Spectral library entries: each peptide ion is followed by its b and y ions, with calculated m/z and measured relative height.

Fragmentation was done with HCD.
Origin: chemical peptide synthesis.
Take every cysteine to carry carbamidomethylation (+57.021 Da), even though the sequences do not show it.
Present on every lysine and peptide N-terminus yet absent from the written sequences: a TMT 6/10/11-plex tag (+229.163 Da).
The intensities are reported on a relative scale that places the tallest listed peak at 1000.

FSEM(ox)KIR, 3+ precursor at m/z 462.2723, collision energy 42
175.12 1000 (y1), 288.20 110 (y2), 323.23 140 (y3++), 377.24 300 (b1), 464.27 360 (b2), 504.79 50 (y6++),
549.31 60 (b5++), 593.31 420 (b3), 1008.57 160 (y6)

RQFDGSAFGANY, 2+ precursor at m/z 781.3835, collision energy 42
182.08 200 (y1), 296.12 100 (y2), 386.27 310 (b1), 460.74 650 (b6++), 496.26 530 (b7++), 514.33 80 (b2),
569.80 300 (b8++), 598.31 530 (b9++), 633.83 40 (b10++), 661.40 110 (b3), 690.85 30 (b11++), 776.43 1000 (b4),
833.45 150 (b5), 920.48 310 (b6), 991.52 390 (b7), 1138.58 90 (b8), 1195.61 160 (b9)

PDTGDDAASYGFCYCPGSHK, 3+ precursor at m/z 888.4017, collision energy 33
257.17 70 (y2++), 300.69 50 (y3++), 329.20 40 (y4++), 376.28 330 (y1), 377.72 500 (y5++), 442.25 150 (b2),
457.74 140 (y6++), 513.33 200 (y2), 539.27 40 (y7++), 543.30 50 (b3), 600.37 90 (y3), 619.29 90 (y8++),
657.39 160 (y4), 692.82 60 (y9++), 715.35 110 (b5), 721.33 80 (y10++), 754.44 1000 (y5), 802.86 50 (y11++),
830.37 220 (b6), 846.38 20 (y12++), 901.41 160 (b7), 914.47 270 (y6), 972.45 260 (b8), 1059.48 210 (b9),
1077.53 80 (y7), 1144.46 70 (b19++), 1222.54 90 (b10), 1237.57 60 (y8), 1279.56 130 (b11), 1426.63 60 (b12),
1441.66 30 (y10), 1586.66 30 (b13)

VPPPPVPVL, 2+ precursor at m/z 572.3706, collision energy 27
231.17 30 (y2), 328.22 1000 (y3), 426.29 40 (b2), 427.29 10 (y4), 523.34 10 (b3), 815.50 40 (y8),
816.52 880 (b6)

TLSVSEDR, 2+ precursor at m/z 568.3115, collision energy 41
175.12 1000 (y1), 290.15 480 (y2), 331.22 270 (b1), 419.19 30 (y3), 444.30 200 (b2), 506.22 70 (y4),
531.33 470 (b3), 605.29 50 (y5), 630.40 210 (b4), 692.32 130 (y6), 717.43 180 (b5), 805.41 140 (y7),
846.48 90 (b6), 961.50 170 (b7)

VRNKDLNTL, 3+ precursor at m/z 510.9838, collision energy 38
132.10 500 (y1), 233.15 667 (y2), 243.17 333 (b2++), 329.24 167 (b1), 536.34 1000 (b5++), 592.88 167 (b6++),
649.90 667 (b7++)